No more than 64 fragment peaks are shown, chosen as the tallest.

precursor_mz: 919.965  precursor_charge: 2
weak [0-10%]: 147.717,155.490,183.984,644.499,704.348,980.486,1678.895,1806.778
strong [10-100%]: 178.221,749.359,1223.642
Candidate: EIVSGMK[GG]YIQHTYR, probability 0.60 / another sequence or form, probability 0.40
Measured neutral mass: 1837.915 Da
Assigned peaks: 749.359 = y11²⁺, 980.486 = y7, 704.348 = y5

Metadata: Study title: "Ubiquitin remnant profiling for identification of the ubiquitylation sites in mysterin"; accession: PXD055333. The sample is from Homo sapiens. The sample: strain: HEK293T; material: cells; extract: K-ε-GG ubiquitin remnant peptide enrichment. Proteins were subjected to digestion with trypsin. The instrument was Orbitrap Fusion Lumos, and the fragmentation method was HCD.